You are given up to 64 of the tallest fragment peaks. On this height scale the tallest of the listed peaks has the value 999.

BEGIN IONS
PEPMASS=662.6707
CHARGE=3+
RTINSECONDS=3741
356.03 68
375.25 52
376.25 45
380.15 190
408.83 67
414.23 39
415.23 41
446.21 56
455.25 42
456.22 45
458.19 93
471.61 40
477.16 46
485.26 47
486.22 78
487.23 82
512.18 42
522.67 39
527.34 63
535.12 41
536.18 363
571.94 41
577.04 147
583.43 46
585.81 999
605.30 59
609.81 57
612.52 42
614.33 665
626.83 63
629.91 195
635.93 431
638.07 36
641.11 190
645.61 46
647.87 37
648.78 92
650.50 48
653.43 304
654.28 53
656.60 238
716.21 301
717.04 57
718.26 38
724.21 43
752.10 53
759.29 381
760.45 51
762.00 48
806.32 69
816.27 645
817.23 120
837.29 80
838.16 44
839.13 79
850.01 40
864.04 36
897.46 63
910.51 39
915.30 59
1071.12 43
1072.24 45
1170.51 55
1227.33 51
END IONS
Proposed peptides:
  [TMT6plex]-ADAQTPEEVGPSEASLR: 99%
Modified residues: a TMT 6/10/11-plex tag on the N-terminus
Chemical formula: C80[13C]4H137N22[15N]O32
Calculated mass: 1984.9905 Da
Mass error: -0.1 ppm
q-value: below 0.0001
From protein: Vacuolar ATPase assembly protein VMA22 (Vma22, Q8VE99)
Position in protein: 86-102
Protein's organism: Mus musculus
Stretches of unproven order: A1-A3, Q4-T5, P6-E7, P11-E13, S15-R17
Marked peaks: 375.25 y3; 380.15 y7^2; 408.83 y8^2; 446.21 y4; 458.19 y9^2; 487.23 b3; 522.67 y10^2; 536.18 b8^2; 585.81 b9^2; 614.33 b10^2; 635.93 y12^2; 656.60 precursor-18^3; 716.21 b5; 717.04 b5 iso1; 759.29 y7; 760.45 y7 iso1; 806.32 b14^2; 816.27 y8; 817.23 y8 iso1; 915.30 y9; 1170.51 b9

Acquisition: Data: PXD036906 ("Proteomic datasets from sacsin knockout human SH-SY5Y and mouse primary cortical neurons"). In terms of species, the sample is from Mus musculus. Enzyme used for proteolysis: trypsin. Tandem mass spectra were obtained by CID. Fragment masses are of low resolution, good to about 0.5 m/z.